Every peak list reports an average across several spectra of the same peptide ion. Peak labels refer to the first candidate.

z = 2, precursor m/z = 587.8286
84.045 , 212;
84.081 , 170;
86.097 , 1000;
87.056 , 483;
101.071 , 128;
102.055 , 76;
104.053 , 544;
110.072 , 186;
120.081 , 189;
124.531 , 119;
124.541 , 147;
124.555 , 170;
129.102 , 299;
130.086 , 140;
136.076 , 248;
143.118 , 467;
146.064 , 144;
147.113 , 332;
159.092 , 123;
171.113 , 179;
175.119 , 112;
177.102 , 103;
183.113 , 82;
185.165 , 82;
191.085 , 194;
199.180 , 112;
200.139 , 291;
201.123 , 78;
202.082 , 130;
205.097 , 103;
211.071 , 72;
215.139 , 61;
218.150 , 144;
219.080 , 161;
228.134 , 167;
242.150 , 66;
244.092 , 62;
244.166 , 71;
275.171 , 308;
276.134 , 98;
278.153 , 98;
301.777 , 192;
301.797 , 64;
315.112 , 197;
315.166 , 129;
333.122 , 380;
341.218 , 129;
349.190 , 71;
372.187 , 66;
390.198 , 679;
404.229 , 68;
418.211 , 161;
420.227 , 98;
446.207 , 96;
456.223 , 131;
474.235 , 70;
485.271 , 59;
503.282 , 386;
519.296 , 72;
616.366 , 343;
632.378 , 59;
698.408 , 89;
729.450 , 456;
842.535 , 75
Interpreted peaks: 147.113 (y1 +K); 218.150 (y2 +A); 275.171 (y3 +G); 390.198 (y4 +N(deam)); 503.282 (y5 +I); 616.366 (y6 +I); 729.450 (y7 +L); 842.535 (y8 +I); 219.080 (b2 +MS); 333.122 (b3 +N); 446.207 (b4 +I); 129.102 (y1-H2O); 130.086 (y1-NH3); 200.139 (y2-H2O); 201.123 (y2-NH3); 372.187 (y4-H2O); 315.112 (b3-H2O); 191.085 (a2); 418.211 (a4); 202.082 (internal SN); 228.134 (internal NI); 244.092 (internal N(deam)GA); 315.166 (internal SNI); 341.218 (internal NIL); 84.081 (imm K-NH3); 86.097 (imm L/I); 87.056 (imm N); 104.053 (imm M)
Rank 1: MSNILIIN(deam)GAK
Posterior probability: 99%
Elemental formula: C51H91N13O16S
Calculated monoisotopic mass: 1173.6427 Da
Intensity explained: 63%
Cleavages seen: 9 of 10
Stretches of unproven order: M1-S2

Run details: Origin (species): Escherichia coli. Fragmentation used: HCD.